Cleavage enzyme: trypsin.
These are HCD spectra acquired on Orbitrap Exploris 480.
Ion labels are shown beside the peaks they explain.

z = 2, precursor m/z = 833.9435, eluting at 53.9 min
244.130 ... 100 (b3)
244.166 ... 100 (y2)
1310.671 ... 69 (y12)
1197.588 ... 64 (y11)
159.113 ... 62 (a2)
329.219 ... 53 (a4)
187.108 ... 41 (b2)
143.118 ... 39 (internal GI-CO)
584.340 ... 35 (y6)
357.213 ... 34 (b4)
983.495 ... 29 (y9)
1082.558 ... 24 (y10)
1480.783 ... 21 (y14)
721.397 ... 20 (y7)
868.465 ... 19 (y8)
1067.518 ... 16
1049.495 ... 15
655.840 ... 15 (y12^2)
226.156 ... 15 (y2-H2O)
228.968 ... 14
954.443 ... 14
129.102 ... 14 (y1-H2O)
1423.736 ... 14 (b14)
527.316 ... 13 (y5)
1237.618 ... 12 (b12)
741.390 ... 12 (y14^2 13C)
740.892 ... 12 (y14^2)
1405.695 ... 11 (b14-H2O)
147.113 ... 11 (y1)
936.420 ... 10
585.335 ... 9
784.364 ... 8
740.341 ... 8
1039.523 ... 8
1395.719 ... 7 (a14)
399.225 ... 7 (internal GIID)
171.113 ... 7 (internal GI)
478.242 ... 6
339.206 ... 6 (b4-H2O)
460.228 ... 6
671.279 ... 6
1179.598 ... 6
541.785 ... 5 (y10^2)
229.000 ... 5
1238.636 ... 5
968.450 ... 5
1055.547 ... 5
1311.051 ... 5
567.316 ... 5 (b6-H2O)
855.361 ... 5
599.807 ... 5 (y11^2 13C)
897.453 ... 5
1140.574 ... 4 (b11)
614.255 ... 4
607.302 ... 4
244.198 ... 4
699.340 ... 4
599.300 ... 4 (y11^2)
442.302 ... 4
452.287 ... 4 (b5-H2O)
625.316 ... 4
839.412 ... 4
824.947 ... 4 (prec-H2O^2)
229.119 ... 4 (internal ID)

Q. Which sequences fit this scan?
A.
- SVGIIDVDFHGPSVPK: 0.99

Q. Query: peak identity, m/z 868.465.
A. m/z 868.465 is due to y8, that is, the last 8 residues (FHGPSVPK), charge 1+.

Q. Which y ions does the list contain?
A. y1, y2, y5, y6, y7, y8, y9, y10, y11, y12 and y14.

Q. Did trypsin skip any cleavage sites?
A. Zero missed sites.

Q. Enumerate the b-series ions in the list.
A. b2, b3, b4, b11, b12 and b14.